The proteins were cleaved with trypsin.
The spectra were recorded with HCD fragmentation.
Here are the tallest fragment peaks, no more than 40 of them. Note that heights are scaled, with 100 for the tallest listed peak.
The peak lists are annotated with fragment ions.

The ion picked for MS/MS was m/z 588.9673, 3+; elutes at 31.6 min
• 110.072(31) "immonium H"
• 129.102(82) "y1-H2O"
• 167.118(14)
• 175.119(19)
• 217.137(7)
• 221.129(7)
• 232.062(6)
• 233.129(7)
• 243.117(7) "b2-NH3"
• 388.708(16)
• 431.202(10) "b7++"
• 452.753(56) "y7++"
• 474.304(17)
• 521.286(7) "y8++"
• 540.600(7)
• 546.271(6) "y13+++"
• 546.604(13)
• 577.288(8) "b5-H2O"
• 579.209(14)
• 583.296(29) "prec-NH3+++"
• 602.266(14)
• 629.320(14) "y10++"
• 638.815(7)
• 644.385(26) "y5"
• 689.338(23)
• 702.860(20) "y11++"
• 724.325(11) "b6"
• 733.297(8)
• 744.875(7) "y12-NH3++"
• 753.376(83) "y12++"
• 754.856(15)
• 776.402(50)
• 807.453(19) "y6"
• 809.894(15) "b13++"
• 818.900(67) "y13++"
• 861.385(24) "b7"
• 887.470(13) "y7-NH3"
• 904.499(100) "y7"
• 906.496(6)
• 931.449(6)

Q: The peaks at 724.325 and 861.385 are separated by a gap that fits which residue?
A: Gap 137.060: histidine (H), residue mass 137.059.

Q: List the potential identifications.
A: KMTFSEHPYNNLRK (near certain, 99%)